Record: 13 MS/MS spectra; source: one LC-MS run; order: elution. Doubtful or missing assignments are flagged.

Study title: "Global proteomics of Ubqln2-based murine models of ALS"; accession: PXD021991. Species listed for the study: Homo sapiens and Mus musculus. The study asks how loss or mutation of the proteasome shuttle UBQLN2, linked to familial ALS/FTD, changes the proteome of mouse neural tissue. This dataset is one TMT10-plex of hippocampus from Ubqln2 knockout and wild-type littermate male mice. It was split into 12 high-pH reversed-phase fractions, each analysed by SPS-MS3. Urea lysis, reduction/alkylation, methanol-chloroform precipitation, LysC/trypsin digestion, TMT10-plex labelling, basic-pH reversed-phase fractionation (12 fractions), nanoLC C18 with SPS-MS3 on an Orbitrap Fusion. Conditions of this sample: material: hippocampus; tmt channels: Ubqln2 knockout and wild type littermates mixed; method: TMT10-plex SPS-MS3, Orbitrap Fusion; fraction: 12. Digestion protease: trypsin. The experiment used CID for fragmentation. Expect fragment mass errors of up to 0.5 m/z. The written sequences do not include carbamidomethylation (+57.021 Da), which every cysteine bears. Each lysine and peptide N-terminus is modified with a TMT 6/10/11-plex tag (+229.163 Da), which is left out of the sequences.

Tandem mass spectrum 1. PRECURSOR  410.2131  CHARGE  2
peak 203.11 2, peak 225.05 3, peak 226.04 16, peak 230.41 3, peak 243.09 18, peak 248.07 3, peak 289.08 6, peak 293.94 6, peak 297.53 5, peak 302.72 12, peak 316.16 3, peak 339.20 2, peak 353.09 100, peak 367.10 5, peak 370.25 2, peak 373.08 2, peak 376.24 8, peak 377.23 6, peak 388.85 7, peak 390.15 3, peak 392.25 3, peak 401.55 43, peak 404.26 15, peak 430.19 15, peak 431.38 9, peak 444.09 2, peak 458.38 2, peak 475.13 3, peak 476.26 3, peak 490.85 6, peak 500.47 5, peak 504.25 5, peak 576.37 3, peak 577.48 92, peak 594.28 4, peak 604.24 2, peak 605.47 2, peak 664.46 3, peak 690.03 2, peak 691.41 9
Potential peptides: no peptide assigned

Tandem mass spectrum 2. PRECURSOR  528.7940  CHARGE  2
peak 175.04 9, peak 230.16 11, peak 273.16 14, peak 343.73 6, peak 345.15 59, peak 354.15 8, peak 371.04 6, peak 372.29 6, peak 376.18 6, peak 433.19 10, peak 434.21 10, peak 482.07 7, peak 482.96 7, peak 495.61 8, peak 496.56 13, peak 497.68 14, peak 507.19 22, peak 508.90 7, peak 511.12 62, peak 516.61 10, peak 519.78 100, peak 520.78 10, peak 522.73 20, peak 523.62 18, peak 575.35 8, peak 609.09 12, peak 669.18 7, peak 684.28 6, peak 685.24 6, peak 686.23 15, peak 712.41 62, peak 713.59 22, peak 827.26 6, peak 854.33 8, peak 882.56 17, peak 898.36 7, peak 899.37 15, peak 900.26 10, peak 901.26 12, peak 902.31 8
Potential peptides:
- DHGFPVR: 45%
Peak labels: precursor-H2O++ at 519.78, a3+ at 511.12, y6+ at 712.41, b1+ at 345.15, y6+ M+1 at 713.59, b6+ at 882.56, b4+ at 686.23, y1+ at 175.04, y3-NH3+ at 354.15, y5+ at 575.35, b2+ at 482.07, y3+ at 371.04, b4++ at 343.73

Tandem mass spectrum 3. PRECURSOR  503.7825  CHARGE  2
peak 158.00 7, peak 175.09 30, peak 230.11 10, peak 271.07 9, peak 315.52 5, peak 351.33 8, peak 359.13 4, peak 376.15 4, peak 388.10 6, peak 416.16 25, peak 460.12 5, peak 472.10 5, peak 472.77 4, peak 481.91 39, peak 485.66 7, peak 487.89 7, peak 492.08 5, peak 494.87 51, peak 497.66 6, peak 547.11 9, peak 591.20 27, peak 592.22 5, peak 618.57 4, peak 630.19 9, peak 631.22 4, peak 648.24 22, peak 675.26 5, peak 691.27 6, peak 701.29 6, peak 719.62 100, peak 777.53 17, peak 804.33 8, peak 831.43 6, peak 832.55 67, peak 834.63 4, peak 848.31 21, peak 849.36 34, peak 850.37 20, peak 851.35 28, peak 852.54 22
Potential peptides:
- GEMTALR: 80%
Peak labels: b6+ at 832.55, precursor-H2O++ at 494.87, y1+ at 175.09, y5+ at 591.20, b2+ at 416.16, b4+ at 648.24, b3+ at 547.11, y2-NH3+ at 271.07, b4-H2O+ at 630.19, a6+ at 804.33, y1-NH3+ at 158.00, b5-H2O+ at 701.29, a2+ at 388.10, a5+ at 691.27, y5+ M+1 at 592.22, y4+ at 460.12, y3+ at 359.13, b4-H2O+ M+1 at 631.22

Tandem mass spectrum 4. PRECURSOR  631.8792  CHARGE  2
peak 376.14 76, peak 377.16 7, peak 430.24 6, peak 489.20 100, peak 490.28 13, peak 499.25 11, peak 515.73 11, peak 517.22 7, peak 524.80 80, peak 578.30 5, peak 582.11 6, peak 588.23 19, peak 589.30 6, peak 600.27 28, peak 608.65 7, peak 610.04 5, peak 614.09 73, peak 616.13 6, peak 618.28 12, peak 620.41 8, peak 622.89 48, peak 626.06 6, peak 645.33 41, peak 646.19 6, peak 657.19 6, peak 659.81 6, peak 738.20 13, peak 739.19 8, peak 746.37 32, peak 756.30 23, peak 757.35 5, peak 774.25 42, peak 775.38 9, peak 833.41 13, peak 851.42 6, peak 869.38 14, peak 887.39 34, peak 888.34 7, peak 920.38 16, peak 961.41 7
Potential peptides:
- ISSPCLK: 75%
Peak labels: y2+ or a3+ at 489.20, y1+ at 376.14, precursor-H2O++ at 622.89, b5+ at 774.25, b6+ at 887.39, y4+ at 746.37, b5-H2O+ at 756.30, y6+ at 920.38, b6-H2O+ at 869.38, y5+ at 833.41, b3-H2O+ at 499.25, b5+ M+1 at 775.38, y1+ M+1 at 377.16, b3+ at 517.22, b6+ M+1 at 888.34, b2+ at 430.24, b5-H2O+ M+1 at 757.35

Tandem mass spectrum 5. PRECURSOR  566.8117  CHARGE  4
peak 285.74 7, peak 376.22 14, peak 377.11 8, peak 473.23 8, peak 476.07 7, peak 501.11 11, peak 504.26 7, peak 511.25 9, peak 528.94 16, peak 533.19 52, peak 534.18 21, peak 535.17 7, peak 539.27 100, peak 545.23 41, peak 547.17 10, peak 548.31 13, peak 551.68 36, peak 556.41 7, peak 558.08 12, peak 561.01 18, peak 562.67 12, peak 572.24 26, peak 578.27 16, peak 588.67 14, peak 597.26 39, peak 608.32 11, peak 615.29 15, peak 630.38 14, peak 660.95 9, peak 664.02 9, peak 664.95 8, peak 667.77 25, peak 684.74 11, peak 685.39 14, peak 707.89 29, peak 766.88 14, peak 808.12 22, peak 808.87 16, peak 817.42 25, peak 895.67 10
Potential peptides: no peptide assigned

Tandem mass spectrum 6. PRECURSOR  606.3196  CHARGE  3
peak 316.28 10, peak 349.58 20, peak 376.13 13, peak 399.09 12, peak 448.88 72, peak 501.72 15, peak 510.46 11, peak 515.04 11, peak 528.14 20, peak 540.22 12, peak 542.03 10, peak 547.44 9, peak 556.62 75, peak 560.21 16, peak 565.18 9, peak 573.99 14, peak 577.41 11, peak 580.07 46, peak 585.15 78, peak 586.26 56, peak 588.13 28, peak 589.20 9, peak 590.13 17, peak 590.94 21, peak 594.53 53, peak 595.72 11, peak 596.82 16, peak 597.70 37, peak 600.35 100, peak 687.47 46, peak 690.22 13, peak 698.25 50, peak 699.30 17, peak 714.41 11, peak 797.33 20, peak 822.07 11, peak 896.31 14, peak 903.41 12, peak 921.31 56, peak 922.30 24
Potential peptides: no peptide assigned

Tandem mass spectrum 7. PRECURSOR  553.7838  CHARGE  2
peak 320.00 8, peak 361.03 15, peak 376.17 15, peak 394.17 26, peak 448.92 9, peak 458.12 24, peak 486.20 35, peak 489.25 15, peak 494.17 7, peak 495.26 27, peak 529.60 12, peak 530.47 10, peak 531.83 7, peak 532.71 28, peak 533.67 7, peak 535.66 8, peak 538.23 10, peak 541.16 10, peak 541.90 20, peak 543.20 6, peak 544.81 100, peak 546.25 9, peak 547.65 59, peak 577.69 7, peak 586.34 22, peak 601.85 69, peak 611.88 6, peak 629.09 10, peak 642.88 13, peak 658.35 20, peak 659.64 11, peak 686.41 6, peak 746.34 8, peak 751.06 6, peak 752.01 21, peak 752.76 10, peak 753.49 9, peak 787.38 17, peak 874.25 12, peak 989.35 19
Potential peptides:
- MPSIESDV: 95%
Peak labels: precursor-H2O++ at 544.81, b2+ at 458.12, b4+ at 658.35, b7+ at 989.35, b5+ at 787.38, b1+ at 361.03, b6+ at 874.25, y4+ at 448.92, y3+ at 320.00, y7+ at 746.34

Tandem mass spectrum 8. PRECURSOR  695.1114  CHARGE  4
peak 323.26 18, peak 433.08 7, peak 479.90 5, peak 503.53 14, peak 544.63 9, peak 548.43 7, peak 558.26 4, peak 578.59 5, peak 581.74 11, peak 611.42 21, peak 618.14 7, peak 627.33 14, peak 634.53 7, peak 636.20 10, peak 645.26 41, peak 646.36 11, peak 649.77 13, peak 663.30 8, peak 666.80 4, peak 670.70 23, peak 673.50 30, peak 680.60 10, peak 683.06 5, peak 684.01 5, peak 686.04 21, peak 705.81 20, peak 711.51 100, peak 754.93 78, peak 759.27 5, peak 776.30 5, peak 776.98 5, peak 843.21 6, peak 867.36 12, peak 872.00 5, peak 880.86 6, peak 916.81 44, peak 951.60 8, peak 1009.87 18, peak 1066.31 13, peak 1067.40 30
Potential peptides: unidentified

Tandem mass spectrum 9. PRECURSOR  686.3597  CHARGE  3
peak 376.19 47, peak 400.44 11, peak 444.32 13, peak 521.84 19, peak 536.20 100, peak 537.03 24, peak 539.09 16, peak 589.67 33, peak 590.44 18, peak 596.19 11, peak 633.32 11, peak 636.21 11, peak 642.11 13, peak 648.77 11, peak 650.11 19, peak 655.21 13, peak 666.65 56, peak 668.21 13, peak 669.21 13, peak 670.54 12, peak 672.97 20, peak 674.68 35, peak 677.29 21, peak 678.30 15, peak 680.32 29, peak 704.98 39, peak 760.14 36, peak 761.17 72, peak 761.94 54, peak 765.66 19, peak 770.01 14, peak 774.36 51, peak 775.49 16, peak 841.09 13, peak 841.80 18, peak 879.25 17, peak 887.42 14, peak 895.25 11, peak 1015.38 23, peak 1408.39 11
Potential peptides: no peptide assigned

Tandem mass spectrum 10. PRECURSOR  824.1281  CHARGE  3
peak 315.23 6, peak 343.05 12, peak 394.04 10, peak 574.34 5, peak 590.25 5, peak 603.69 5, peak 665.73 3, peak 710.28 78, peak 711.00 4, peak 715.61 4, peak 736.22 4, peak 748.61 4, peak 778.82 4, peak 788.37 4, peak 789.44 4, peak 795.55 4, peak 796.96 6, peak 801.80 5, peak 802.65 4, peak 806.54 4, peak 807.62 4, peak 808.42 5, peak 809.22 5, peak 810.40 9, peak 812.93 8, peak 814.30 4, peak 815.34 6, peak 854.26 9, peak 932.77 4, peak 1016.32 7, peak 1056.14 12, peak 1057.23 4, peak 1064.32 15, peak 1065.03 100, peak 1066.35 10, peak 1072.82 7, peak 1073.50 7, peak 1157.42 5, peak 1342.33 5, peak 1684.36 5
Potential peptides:
- LPPNLSPTIEYNDGRPTK: 85%
Peak labels: y17++ at 1065.03, y17+++ at 710.28, b1+ at 343.05, y5++ at 394.04, y12++ at 810.40, y13++ at 854.26, a1+ at 315.23, y8++ at 590.25, y3+ at 574.34

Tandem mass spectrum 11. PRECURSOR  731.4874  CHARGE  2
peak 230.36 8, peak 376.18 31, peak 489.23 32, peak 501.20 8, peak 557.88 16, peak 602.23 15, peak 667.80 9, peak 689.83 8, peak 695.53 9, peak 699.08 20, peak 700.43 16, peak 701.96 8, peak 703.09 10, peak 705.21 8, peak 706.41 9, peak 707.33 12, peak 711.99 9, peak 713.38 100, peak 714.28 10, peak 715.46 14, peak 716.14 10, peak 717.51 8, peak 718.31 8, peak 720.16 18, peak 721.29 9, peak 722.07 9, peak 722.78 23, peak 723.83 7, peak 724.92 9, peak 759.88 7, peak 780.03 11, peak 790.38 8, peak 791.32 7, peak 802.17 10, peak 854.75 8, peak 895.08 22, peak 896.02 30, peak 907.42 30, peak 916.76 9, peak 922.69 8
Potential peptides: no confident match

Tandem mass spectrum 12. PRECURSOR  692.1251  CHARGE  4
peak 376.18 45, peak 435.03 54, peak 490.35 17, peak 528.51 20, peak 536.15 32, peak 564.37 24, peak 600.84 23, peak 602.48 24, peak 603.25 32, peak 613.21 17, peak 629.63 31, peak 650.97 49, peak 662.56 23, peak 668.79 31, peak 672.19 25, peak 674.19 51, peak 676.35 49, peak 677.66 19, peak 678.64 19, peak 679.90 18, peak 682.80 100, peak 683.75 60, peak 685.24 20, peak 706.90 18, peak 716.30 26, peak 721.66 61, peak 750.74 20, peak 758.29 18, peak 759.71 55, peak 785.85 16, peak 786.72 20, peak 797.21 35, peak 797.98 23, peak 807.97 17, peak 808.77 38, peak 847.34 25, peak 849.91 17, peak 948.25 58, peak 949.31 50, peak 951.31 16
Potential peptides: unidentified

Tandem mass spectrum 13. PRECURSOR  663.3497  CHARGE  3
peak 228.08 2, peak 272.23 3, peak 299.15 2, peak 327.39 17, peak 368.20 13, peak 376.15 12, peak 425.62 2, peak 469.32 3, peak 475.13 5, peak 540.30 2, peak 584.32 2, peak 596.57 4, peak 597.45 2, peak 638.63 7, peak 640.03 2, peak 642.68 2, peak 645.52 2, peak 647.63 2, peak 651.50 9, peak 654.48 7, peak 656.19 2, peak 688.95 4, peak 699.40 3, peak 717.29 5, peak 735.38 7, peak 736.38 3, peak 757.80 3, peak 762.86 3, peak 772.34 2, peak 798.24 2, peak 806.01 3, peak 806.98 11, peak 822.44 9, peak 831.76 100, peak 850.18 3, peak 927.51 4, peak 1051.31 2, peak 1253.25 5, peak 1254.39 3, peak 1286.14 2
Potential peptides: no confident match